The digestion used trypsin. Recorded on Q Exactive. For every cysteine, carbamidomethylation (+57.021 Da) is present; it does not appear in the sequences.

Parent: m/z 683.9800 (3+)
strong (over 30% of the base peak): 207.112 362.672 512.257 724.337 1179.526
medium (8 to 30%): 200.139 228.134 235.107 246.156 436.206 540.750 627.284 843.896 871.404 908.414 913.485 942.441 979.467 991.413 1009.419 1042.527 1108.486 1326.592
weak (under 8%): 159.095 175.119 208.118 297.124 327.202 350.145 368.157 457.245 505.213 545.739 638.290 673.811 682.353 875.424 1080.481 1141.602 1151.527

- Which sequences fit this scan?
  1. AYEADRSESVAFPDHEAR (confident, 99%)

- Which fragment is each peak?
  724.337 y6, 362.672 y6++, 1179.526 b11, 512.257 y4, 207.112 a2, 1009.419 b9, 871.404 y7, 908.414 y16++, 942.441 y8, 436.206 y7++, 1326.592 b12, 235.107 b2, 1108.486 b10, 246.156 y2, 627.284 y5, 843.896 y15++, 991.413 b9-H2O, 350.145 int(PDH), 175.119 y1, 505.213 b9++, 1151.527 a11, 545.739 b10-H2O++

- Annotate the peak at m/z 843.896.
  Assignment for m/z 843.896: y15++, i.e. the last 15 residues (ADRSESVAFPDHEAR), charge 2+.